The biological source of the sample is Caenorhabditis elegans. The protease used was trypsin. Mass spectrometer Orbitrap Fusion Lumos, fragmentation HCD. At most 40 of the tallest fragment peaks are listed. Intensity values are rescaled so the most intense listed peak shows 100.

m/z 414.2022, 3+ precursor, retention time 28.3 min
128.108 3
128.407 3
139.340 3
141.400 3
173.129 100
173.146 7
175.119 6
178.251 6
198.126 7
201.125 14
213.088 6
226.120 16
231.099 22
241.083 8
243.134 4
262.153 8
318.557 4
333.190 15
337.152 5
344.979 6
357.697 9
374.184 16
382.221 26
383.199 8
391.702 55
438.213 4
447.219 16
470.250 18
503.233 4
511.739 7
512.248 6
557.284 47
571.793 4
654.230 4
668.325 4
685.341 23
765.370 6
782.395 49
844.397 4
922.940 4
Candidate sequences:
#1 SLEEPQSHASR - 0.99
Elemental formula: C50H81N17O20
Monoisotopic mass: 1239.5844 Da
Backbone bonds with an ion: 8 of 10
Protein's organism: Caenorhabditis elegans
Observed mass: 1239.585 Da
Cleavage: one end was not made by the enzyme
Order not fixed by the main ion series: S1-L2
Assignments: 173.129: a2; 391.702: y7++; 782.395: y7; 557.284: y5; 685.341: y6; 470.250: y4; 447.219: y8-H2O++; 226.120: internal PQ; 333.190: y3; 201.125: b2; 262.153: y2; 198.126: internal PQ-CO; 511.739: y9-H2O++; 175.119: y1; 765.370: y7-NH3; 243.134: internal LE